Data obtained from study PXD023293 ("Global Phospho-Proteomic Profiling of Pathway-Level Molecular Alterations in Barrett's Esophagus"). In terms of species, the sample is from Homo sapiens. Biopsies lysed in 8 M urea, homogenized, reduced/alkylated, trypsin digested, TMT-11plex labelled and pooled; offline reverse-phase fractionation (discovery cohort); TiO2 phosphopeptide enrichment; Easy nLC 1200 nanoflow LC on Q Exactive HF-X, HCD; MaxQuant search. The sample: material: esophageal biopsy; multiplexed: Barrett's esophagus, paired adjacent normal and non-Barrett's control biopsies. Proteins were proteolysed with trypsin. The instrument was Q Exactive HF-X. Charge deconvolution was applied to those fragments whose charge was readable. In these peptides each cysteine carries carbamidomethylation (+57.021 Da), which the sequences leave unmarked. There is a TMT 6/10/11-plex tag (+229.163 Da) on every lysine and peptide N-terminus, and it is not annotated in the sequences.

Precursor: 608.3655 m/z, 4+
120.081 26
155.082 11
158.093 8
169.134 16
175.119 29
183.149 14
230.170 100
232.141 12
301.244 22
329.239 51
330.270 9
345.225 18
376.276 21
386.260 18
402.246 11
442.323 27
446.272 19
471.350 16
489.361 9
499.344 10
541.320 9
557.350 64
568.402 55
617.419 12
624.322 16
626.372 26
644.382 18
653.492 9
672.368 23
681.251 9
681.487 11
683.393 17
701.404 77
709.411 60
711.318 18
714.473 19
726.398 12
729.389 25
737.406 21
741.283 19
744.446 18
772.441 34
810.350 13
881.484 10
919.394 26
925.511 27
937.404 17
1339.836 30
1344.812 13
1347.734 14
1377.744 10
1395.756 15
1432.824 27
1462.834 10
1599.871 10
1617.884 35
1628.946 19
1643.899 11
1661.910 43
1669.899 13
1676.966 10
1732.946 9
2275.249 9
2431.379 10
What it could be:
* VPDQGFIKFPEPGAIK (probable)
Modifications: only the fixed ones
Precursor error: +1.6 ppm
Matched intensity: 27%
Cleavages seen: 7 of 15
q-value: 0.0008
Protein: Small proline-rich protein 3 (SPRR3, Q9UBC9)
Ion assignments: tag ion 230.170 | y15+++ 701.404 | b1 329.239 | imm F 120.081 | a1 301.244 | y1 376.276 | y5 714.473 | y2-H2O 471.350 | b5 726.398 | y4 617.419 | b3 541.320 | y2 489.361